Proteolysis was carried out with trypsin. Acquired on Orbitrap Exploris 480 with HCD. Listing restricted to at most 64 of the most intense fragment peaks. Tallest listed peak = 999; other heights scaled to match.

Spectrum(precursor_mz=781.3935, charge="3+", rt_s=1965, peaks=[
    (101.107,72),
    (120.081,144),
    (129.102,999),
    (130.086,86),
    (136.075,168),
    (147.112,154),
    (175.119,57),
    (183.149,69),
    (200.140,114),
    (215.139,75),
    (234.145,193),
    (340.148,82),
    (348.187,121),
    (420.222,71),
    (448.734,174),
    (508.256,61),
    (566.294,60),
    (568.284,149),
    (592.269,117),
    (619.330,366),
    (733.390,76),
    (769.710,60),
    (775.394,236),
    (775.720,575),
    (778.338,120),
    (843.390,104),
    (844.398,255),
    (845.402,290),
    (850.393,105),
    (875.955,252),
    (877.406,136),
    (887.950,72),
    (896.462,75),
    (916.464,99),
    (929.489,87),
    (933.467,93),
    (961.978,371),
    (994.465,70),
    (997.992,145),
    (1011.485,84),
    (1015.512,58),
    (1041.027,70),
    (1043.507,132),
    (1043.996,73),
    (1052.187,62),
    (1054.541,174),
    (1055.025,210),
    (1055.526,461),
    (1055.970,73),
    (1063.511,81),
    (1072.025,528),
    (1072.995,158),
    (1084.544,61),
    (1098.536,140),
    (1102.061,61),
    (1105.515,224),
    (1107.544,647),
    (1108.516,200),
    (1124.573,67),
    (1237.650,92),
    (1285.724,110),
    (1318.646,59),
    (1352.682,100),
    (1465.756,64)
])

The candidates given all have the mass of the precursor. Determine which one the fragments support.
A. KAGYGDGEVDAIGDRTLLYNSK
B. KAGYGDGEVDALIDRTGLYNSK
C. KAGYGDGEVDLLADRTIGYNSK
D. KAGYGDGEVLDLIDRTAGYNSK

D; KAGYGDGEVLDLIDRTAGYNSK. b and y ions matched: 20 for A, 20 for B, 25 for C and 29 for D.

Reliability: near certain, 99%
Fragment assignments: a1 101.107; b3-H2O 2+ 120.081; y1-H2O 129.102; y1-NH3 130.086; Imm-Y 136.075; y1 147.112; b2 200.140; y2 234.145; y3 348.187; b4 420.222; y8 2+ 448.734; b6 592.269; y11 2+ 619.330; y13 2+ 733.390; p-H2O 3+ 775.394; p-NH3 3+ 775.720; b8 778.338; y16 2+ 875.955; b9 877.406; b17 2+ 887.950; y8 896.462; b18 2+ 916.464; y17 2+ 933.467; y18 2+ 961.978; y9-NH3 994.465; b19 2+ 997.992; y9 1011.485; y19 2+ 1043.507; b20 2+ 1055.025; b20 2+ isotope 1055.526; y20-NH3 2+ 1063.511; y20 2+ 1072.025; b21 2+ 1098.536; b11 1105.515; y21 2+ 1107.544; y10 1124.573; y11 1237.650; y12 1352.682; y13 1465.756